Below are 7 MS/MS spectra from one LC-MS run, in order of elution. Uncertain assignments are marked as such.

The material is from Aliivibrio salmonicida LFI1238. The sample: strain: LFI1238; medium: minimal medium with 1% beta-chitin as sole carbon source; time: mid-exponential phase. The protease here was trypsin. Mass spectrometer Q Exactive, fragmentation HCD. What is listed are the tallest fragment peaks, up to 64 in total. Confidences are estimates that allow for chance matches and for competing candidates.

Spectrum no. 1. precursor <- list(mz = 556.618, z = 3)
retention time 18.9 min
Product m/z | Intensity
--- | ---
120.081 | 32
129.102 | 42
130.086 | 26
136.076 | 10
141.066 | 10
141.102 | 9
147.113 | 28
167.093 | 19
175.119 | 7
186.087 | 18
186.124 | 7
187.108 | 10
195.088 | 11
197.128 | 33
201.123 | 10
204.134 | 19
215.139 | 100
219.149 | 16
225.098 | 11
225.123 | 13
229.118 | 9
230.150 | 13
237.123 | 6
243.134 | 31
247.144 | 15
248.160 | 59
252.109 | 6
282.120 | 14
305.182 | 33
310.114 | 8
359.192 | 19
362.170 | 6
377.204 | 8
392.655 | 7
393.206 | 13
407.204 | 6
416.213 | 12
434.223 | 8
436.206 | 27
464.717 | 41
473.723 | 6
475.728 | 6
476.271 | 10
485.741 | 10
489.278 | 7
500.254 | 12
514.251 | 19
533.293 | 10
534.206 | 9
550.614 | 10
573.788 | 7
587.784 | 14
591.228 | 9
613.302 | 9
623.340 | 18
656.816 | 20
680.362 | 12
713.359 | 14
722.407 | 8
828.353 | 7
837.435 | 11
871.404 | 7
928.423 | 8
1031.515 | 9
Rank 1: ELISH[Carbamidomethyl]GHDVFVETK
Certainty: 50%
Alternative assignments: ELISHGH[Carbamidomethyl]DVFVETK, probability 25%
Too few site-determining ions to place the modification firmly.
Marked peaks (top candidate): 120.081 imm F | 129.102 y1-H2O | 130.086 y1-NH3 | 147.113 y1 | 167.093 int(GH-CO) | 195.088 int(GH) | 201.123 int(IS) | 215.139 a2 | 219.149 int(VF-CO) | 225.123 b2-H2O | 229.118 int(VE) | 230.150 y2-H2O | 243.134 b2 | 247.144 int(VF) | 248.160 y2 | 252.109 int(H[Carbamidomethyl]G) | 282.120 int(SH[Carbamidomethyl]) | 310.114 int(GHD) | 359.192 y3-H2O | 362.170 int(DVF) | 377.204 y3 | 407.204 b7-H2O++ | 416.213 b7++ | 464.717 b8-H2O++ | 473.723 b8++ | 476.271 y4 | 514.251 b9-H2O++ | 550.614 precursor-H2O+++ | 587.784 b10-H2O++ | 613.302 y10++ | 623.340 y5 | 656.816 y11++ | 713.359 y12++ | 722.407 y6 | 837.435 y7 | 928.423 b8-H2O | 1031.515 y9

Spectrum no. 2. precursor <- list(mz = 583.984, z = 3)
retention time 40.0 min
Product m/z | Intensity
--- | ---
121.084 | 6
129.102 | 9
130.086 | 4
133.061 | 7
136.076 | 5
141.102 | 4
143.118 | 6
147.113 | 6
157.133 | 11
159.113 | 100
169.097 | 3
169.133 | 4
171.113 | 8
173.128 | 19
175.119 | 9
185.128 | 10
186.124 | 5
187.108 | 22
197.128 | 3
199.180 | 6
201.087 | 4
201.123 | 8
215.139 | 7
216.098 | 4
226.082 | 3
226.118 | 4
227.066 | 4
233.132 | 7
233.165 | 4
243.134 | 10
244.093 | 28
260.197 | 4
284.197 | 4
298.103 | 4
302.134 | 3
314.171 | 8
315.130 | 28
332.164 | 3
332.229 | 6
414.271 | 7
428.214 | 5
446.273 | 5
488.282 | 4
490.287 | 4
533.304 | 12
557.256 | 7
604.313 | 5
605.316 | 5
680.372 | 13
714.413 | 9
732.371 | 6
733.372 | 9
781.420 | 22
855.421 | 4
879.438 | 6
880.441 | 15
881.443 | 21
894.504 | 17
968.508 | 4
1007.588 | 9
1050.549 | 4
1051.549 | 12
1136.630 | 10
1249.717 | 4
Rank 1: SVDQALEILTFSNK[Carbamidomethyl]K
Certainty: 90%
Alternative assignments: n/a
Intensity explained: 47% | Organism: Aliivibrio salmonicida
Marked peaks: 129.102 y1-H2O | 130.086 y1-NH3 | 147.113 y1 | 159.113 a2 | 169.097 b2-H2O | 187.108 b2 | 302.134 b3 | 314.171 int(ALE) | 315.130 int(DQA) | 332.229 y2 | 428.214 int(DQAL) | 446.273 y3 | 533.304 y4 | 680.372 y5 | 781.420 y6 | 894.504 y7 | 1007.588 y8 | 1136.630 y9 | 1249.717 y10

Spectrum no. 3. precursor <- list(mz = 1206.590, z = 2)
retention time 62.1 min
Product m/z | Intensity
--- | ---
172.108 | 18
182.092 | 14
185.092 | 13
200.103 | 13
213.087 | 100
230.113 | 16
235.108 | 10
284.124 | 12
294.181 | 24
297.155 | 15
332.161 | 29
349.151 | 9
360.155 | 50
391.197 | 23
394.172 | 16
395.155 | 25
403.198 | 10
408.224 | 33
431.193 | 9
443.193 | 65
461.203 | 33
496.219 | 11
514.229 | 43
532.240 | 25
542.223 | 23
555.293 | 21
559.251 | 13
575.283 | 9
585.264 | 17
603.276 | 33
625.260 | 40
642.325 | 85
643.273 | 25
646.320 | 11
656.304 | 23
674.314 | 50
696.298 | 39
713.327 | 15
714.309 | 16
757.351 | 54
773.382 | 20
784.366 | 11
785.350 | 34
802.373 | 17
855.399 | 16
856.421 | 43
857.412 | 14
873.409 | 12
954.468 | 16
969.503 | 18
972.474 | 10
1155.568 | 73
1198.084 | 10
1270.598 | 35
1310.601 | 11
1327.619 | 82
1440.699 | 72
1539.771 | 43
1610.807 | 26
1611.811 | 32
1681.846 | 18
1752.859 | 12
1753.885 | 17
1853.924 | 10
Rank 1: QAPDFTAAAVLGN[Deamidated]GEIVDSFNFK
Certainty: 99%
Alternative assignments: n/a
Intensity explained: 76% | Organism: Aliivibrio salmonicida
Marked peaks: 172.108 a2 | 182.092 b2-H2O | 185.092 int(PD-CO) | 200.103 b2 | 213.087 int(PD) | 235.108 int(SF) | 284.124 int(APD) | 294.181 y2 | 297.155 b3 | 349.151 int(SFN) | 360.155 int(PDF) | 391.197 y3-NH3 | 394.172 b4-H2O | 395.155 b4-NH3 | 408.224 y3 | 431.193 int(APDF) | 461.203 int(PDFT) | 496.219 int(SFNF) | 532.240 int(PDFTA) | 542.223 b5-NH3 | 555.293 y4 | 559.251 b5 | 603.276 int(PDFTAA) | 642.325 y5 | 643.273 b6-NH3 | 713.327 b7-H2O | 714.309 b7-NH3 | 757.351 y6 | 784.366 b8-H2O | 785.350 b8-NH3 | 802.373 b8 | 855.399 b9-H2O | 856.421 y7 | 873.409 b9 | 954.468 b10-H2O | 969.503 y8 | 972.474 b10 | 1155.568 y10 | 1198.084 precursor-NH3++ | 1270.598 y11 | 1310.601 y12-NH3 | 1327.619 y12 | 1440.699 y13 | 1539.771 y14 | 1610.807 y15 | 1611.811 y15 M+1 | 1681.846 y16 | 1853.924 y18

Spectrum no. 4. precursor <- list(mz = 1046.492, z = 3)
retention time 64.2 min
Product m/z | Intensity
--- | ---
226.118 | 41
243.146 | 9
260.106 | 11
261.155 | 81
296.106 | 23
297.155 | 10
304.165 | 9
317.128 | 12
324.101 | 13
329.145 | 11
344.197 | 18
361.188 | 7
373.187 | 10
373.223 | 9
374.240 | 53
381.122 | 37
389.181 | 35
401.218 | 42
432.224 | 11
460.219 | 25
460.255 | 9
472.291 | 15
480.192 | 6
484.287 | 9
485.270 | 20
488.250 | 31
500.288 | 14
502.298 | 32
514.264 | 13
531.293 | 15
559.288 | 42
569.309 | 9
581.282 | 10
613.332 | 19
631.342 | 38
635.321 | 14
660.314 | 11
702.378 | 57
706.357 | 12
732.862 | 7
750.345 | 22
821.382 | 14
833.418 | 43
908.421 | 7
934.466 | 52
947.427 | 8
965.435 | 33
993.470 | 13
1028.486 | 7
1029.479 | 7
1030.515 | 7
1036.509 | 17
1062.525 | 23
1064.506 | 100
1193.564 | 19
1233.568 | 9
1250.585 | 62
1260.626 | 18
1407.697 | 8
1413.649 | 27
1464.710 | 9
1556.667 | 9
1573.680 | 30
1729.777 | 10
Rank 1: APQYVFDSGVPVFGVC[Carbamidomethyl]YGMQTMAEQLGGK with an M+1 precursor
Certainty: 99%
Alternative assignments: n/a
Intensity explained: 91% | Organism: Aliivibrio salmonicida
Marked peaks: 226.118 int(PQ) | 243.146 y3-H2O | 260.106 int(VC[Carbamidomethyl]) | 261.155 y3 | 296.106 int(C[Carbamidomethyl]Y-CO) | 297.155 b3 | 304.165 int(VFG) | 317.128 int(GVC[Carbamidomethyl]) | 324.101 int(C[Carbamidomethyl]Y) | 329.145 int(AEQ) | 344.197 int(PVF) | 374.240 y4 | 381.122 int(C[Carbamidomethyl]YG) | 389.181 int(PQY) | 401.218 int(PVFG) | 432.224 a4 | 460.219 b4 | 480.192 int(GVC[Carbamidomethyl]Y) | 485.270 y5-NH3 | 488.250 int(PQYV) | 500.288 int(PVFGV) | 502.298 y5 | 531.293 a5 | 559.288 b5 | 613.332 y6-H2O | 631.342 y6 | 635.321 int(PQYVF) | 660.314 int(PVFGVC[Carbamidomethyl]) | 702.378 y7 | 706.357 b6 | 750.345 int(PQYVFD) | 821.382 b7 | 833.418 y8 | 908.421 b8 | 934.466 y9 | 947.427 b9-H2O | 965.435 b9 | 1036.509 a10 | 1062.525 y10 | 1064.506 b10 | 1193.564 y11 | 1233.568 y12-NH3 | 1250.585 y12 | 1260.626 b12 | 1407.697 b13 | 1413.649 y13 | 1464.710 b14 | 1556.667 y14-NH3 | 1573.680 y14 | 1729.777 y16

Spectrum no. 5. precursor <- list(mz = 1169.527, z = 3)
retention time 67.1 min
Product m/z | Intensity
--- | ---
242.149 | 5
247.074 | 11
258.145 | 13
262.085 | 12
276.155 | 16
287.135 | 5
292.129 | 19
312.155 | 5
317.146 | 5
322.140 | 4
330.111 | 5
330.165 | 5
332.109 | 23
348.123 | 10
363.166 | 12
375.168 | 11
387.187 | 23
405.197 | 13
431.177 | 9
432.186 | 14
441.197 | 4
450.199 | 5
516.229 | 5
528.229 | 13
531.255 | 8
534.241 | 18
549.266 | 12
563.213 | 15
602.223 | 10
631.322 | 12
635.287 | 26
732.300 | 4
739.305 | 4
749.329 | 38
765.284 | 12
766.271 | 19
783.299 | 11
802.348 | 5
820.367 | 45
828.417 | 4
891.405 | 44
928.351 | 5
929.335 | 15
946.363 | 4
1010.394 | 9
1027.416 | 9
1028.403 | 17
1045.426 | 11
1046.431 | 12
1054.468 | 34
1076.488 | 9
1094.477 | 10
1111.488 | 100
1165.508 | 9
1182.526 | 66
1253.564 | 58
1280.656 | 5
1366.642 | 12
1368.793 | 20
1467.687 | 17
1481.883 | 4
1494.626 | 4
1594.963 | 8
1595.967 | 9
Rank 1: DMTNTGYYVSAGYAVSEDLTLAAGYAANTEEEK with an M+2 precursor
Certainty: 99%
Alternative assignments: n/a
Intensity explained: 83% | Organism: Aliivibrio salmonicida
Marked peaks: 247.074 b2 | 258.145 y2-H2O | 276.155 y2 | 287.135 int(ANT) | 292.129 int(AGY) | 312.155 int(DLT-H2O) | 317.146 int(TNT) | 322.140 int(TGY) | 330.111 b3-H2O | 330.165 int(DLT) | 332.109 int(SED) | 348.123 b3 | 363.166 int(AGYA) | 375.168 y6++ | 387.187 y3-H2O | 405.197 y3 | 431.177 int(VSED) | 516.229 y4-H2O | 534.241 y4 | 563.213 b5 | 602.223 b6-H2O | 635.287 y5 | 732.300 y6-NH3 | 749.329 y6 | 765.284 b7-H2O | 766.271 b7-NH3 | 783.299 b7 | 820.367 y7 | 891.405 y8 | 928.351 b8-H2O | 929.335 b8-NH3 | 946.363 b8 | 1027.416 b9-H2O | 1028.403 b9-NH3 | 1045.426 b9 | 1046.431 b9 M+1 | 1054.468 y9 | 1111.488 y10 | 1165.508 y11-NH3 | 1182.526 y11 | 1253.564 y12 | 1366.642 y13 | 1467.687 y14 | 1494.626 b14

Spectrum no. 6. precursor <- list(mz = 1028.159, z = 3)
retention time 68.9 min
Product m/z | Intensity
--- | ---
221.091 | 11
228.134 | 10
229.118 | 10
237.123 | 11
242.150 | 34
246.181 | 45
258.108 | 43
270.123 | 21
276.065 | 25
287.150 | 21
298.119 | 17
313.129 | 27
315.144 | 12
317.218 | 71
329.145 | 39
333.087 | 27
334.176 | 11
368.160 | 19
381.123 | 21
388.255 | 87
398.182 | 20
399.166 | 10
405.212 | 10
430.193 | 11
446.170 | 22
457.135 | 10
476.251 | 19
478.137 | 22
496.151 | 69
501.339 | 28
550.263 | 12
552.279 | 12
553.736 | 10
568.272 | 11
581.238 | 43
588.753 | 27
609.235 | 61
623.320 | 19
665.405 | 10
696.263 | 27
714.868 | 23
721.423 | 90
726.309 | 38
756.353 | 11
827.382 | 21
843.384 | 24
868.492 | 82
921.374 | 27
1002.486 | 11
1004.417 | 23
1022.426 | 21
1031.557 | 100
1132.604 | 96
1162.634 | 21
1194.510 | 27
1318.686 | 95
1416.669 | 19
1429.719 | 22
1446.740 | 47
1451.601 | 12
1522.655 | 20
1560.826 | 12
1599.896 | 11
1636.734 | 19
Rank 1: YGC[Carbamidomethyl]DISGPATTAQEAIQWTYFGYLAAVK with an M+1 precursor
Certainty: 99%
Alternative assignments: n/a
Intensity explained: 77% | Organism: Aliivibrio salmonicida
Marked peaks: 221.091 b2 | 229.118 int(DI) | 242.150 int(IQ) | 246.181 y2 | 258.108 int(QE) | 276.065 int(C[Carbamidomethyl]D) | 287.150 int(QW-CO) | 315.144 int(QW) | 317.218 y3 | 329.145 int(AQE) | 333.087 int(GC[Carbamidomethyl]D) | 334.176 int(GYL) | 368.160 int(YFG) | 381.123 b3 | 388.255 y4 | 405.212 int(GYLA) | 430.193 int(TAQE) | 446.170 int(GC[Carbamidomethyl]DI) | 478.137 b4-H2O | 496.151 b4 | 501.339 y5 | 581.238 a5 | 609.235 b5 | 696.263 b6 | 714.868 y12-H2O++ | 721.423 y7 | 868.492 y8 | 921.374 b9 | 1004.417 b10-H2O | 1022.426 b10 | 1031.557 y9 | 1132.604 y10 | 1194.510 b12 | 1318.686 y11 | 1429.719 y12-NH3 | 1446.740 y12 | 1451.601 b14 | 1522.655 b15

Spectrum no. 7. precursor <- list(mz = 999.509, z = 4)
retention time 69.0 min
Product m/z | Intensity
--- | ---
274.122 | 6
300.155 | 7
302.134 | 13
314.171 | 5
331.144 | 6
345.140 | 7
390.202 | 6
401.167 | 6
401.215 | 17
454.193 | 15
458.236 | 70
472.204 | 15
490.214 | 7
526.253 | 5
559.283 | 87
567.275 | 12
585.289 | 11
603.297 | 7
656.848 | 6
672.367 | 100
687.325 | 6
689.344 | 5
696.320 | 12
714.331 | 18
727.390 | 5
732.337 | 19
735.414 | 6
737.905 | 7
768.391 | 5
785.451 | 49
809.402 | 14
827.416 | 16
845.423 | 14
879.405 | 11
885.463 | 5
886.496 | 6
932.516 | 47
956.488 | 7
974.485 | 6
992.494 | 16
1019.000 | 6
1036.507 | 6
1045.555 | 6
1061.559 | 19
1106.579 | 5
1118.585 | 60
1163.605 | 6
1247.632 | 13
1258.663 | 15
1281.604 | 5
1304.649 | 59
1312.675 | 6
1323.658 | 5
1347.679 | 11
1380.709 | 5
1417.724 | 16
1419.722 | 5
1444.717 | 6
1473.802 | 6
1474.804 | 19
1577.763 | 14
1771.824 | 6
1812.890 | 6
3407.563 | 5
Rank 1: STTEALELFLGNAGTAM[Oxidation]RPLAAALC[Carbamidomethyl]LGEGEFILTGEPR with an M+2 precursor
Certainty: 98%
Alternative assignments: n/a
Intensity explained: 75% | Organism: Aliivibrio salmonicida
Marked peaks: 274.122 int(LC[Carbamidomethyl]) | 300.155 int(LGE) | 302.134 int(TEA) | 314.171 int(EAL) | 331.144 int(C[Carbamidomethyl]LG) | 390.202 int(ELF) | 401.167 b4-H2O | 401.215 y3 | 458.236 y4 | 472.204 b5-H2O | 490.214 b5 | 559.283 y5 | 585.289 b6-H2O | 603.297 b6 | 672.367 y6 | 714.331 b7-H2O | 732.337 b7 | 785.451 y7 | 827.416 b8-H2O | 845.423 b8 | 932.516 y8 | 974.485 b9-H2O | 992.494 b9 | 1061.559 y9 | 1118.585 y10 | 1247.632 y11 | 1304.649 y12 | 1347.679 b13 | 1417.724 y13 | 1444.717 y28++ | 1577.763 y14